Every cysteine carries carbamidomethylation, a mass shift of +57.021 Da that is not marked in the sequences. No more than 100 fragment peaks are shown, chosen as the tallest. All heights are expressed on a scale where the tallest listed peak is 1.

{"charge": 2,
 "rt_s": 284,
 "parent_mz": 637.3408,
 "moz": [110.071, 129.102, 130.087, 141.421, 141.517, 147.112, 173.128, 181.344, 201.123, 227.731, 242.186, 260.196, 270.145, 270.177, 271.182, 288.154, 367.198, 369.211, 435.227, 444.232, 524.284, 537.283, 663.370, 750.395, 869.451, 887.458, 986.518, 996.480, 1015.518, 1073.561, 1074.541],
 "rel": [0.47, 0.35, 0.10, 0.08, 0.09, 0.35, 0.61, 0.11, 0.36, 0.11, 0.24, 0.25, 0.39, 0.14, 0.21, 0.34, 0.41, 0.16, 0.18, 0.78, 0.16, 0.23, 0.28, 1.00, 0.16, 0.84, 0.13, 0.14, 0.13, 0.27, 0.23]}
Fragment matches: imm. H (110.071); y1-H2O (129.102); y1-NH3 (130.087); y1 (147.112); a2 (173.128); b2 (201.123); y2-H2O (242.186); y2 (260.196); b3-H2O (270.145); b3 (288.154); b4-H2O (369.211); y9-H2O 2+ (435.227); y9 2+ (444.232); b5 (524.284); y11 2+ (537.283); y7 (663.370); y8 (750.395); y9-H2O (869.451); y9 (887.458); y10 (986.518); b11-H2O (996.480); y11 (1073.561)
Possible peptides:
1. SLSVHSGTTGSLK	0.99
Theoretical neutral mass: 1272.6674 Da
Matched intensity: 84%
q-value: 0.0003
Measured neutral mass: 1272.667 Da
Residues the ladder does not order: S1-L2, G7-S11

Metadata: The enzyme used for digestion was trypsin. MS instrument: Orbitrap Fusion Lumos.